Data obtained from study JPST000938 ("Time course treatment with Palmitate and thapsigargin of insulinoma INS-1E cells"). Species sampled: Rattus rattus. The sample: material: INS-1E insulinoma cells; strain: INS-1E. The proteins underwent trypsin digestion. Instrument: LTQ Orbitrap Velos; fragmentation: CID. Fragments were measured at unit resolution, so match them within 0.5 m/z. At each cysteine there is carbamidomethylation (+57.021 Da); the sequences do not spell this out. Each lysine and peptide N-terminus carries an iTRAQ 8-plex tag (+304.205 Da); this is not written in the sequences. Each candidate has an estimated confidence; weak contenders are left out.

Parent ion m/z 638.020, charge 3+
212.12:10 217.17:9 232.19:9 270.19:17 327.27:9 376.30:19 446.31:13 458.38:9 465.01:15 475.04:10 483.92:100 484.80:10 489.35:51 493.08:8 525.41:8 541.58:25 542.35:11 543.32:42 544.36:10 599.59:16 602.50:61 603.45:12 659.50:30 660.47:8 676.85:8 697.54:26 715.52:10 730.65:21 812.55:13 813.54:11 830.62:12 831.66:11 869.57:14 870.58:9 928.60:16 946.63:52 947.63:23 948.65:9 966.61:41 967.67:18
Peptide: ALIGATDPGD[Dehydrated]ATPGTIR, possible; else ALIGATDPGDAT[Dehydrated]PGTIR, unlikely
Same sequence; the site is what is uncertain.
Observed mass: 1911.038 Da
Fragment assignments, taking the likeliest candidate:
| m/z | ion |
|---|---|
| 446.31 | y4 |
| 543.32 | y5 |
| 715.52 | y7 |
| 812.55 | y8 |
| 966.61 | y10 |
| 483.92 | y10^2 |
| 541.58 | y11^2 |
| 376.30 | b1 |
| 489.35 | b2 |
| 602.50 | b3 |
| 659.50 | b4 |
| 730.65 | b5 |
| 946.63 | b7 |
| 599.59 | b10^2 |
| 270.19 | y2-H2O |
| 525.41 | y5-H2O |
| 697.54 | y7-H2O |
| 928.60 | b7-H2O |
| 869.57 | y9 or b16^2 |
| 544.36 | y5 M+1 |
| 603.45 | b3 M+1 |
| 660.47 | b4 M+1 |
| 947.63 | b7 M+1 |
| 967.67 | y10 M+1 |